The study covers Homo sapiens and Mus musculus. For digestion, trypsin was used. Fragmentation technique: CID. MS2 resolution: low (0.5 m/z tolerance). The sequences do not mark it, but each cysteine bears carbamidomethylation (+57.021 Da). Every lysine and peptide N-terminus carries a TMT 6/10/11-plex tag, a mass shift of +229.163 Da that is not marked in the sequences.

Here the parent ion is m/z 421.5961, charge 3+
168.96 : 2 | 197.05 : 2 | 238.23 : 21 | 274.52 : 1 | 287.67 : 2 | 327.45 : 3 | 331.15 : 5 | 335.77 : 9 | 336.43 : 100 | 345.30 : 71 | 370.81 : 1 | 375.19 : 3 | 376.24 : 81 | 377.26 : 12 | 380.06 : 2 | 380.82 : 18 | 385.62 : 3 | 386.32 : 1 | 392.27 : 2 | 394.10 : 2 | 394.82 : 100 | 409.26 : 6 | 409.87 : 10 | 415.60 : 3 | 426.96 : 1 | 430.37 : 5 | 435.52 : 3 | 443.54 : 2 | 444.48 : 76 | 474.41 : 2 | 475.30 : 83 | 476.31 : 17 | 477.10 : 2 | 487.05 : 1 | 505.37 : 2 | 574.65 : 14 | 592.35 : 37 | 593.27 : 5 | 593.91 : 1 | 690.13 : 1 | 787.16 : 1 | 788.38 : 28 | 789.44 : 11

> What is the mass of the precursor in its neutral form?
1261.766 Da [(m/z − 1.00728) × 3].

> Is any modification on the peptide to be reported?
No, there is none to report.

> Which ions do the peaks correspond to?
238.23 -> y2++ | 331.15 -> b1 | 336.43 -> y4++ | 345.30 -> b5++ | 376.24 -> y1 | 377.26 -> y1 iso1 | 385.62 -> b6-H2O++ | 394.82 -> b6++ | 415.60 -> parent-H2O+++ | 444.48 -> b7++ | 475.30 -> y2 | 476.31 -> y2 iso1 | 592.35 -> b4 | 593.27 -> b4 iso1 | 788.38 -> b6 | 789.44 -> b6 iso1

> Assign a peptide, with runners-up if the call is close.
TSSSPVVK (0.99)

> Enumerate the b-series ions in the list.
b1, b4, b5, b6 and b7.

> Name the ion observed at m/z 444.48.
The signal at m/z 444.48 corresponds to b7++, namely the first 7 residues (TSSSPVV), charge 2+.